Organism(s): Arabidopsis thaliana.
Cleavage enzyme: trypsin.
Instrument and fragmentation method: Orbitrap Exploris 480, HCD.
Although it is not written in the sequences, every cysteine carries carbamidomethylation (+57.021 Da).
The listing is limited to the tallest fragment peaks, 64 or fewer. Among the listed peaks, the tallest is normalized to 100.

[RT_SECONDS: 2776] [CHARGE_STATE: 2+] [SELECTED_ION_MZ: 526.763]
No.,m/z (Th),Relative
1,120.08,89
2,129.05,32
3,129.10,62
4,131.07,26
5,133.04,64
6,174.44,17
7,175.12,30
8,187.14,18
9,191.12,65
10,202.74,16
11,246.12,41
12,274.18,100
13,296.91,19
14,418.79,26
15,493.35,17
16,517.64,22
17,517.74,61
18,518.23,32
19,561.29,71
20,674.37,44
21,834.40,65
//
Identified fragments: immonium F (120.08), immonium C(cam) (133.04), y(1) (175.12), a(2) (191.12), y(2) (274.18), y(5) (561.29), y(6) (674.37), y(7) (834.40)
Suggested sequence: AFCITADVR
Certainty: secure
Theoretical neutral mass: 1051.5121 Da; Intensity explained: 57%; Bonds covered: 5 of 8; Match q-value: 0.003; Order not shown by the fragments: A1-F2, T5-D7